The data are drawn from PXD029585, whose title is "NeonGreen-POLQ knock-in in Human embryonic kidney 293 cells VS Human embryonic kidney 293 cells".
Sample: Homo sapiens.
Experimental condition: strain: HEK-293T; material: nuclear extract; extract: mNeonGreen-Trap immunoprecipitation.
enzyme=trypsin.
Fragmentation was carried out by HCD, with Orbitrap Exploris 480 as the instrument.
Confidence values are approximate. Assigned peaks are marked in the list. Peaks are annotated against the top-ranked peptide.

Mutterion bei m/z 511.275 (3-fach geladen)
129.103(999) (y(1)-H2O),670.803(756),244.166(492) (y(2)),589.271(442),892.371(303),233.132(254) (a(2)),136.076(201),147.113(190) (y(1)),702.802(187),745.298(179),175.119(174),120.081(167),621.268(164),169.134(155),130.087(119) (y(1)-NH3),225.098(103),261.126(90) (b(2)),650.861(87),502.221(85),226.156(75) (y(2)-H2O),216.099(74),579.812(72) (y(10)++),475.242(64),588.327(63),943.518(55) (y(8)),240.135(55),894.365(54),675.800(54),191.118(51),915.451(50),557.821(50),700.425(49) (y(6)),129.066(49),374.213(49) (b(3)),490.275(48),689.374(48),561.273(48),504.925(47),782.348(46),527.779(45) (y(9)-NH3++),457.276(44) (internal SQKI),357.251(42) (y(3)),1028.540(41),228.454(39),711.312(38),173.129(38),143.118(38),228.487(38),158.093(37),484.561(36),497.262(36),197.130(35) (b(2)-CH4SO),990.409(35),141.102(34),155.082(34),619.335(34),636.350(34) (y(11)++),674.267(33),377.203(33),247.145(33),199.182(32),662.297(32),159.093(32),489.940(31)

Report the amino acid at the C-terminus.
K (lysine).

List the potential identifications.
M[Oxidation]LLSQNESQKIPK, almost certain

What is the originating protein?
UPF0711 protein C18orf21 (C18orf21, Q32NC0), residues 192 to 204.

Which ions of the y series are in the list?
y1, y2, y3, y6, y8, y10 and y11.

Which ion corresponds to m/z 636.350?
m/z 636.350 is labelled y(11)++, which refers to the last 11 residues (LSQNESQKIPK), charge 2+.

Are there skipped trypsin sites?
1 missed, following K10.